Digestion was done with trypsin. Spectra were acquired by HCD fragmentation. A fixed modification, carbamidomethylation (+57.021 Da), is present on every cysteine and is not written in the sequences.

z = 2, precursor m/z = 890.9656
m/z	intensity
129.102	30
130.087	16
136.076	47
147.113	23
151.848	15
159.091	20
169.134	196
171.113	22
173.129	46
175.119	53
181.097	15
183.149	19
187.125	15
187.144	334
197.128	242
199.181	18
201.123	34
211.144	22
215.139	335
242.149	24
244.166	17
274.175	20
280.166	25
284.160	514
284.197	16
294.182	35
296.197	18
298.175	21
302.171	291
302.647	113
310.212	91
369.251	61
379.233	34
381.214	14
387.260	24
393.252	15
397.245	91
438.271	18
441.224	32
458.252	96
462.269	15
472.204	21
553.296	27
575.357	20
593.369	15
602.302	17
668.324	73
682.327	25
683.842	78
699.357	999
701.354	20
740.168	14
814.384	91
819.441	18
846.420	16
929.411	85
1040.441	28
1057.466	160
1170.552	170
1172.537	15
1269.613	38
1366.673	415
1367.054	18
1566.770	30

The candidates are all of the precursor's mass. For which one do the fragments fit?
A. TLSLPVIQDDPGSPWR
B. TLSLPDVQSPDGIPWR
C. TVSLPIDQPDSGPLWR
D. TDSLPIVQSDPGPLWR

Chosen: A (TLSLPVIQDDPGSPWR). The b and y ion matches total 13 for A, 8 for B, 3 for C and 1 for D.

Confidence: firm
Fragment matches:
699.357 → y6
284.160 → b3-18
1366.673 → y12
215.139 → b2
187.144 → a2
302.171 → b3
197.128 → b2-18
1170.552 → y10
1057.466 → y9
458.252 → y3
310.212 → internal LPV
814.384 → y7
397.245 → b4-18
929.411 → y8
683.842 → y12(2+)
668.324 → internal PVIQDD
175.119 → y1
173.129 → internal LS-28
1269.613 → y11
201.123 → internal LS
441.224 → y3-17
1040.441 → y9-17
553.296 → internal PVIQD
682.327 → y6-17
280.166 → internal SLP-18
242.149 → internal IQ
211.144 → internal LP
472.204 → internal IQDD
298.175 → internal SLP
274.175 → a3
159.091 → imm. W
183.149 → internal LP-28
438.271 → internal PVIQ
602.302 → y5
593.369 → b6-18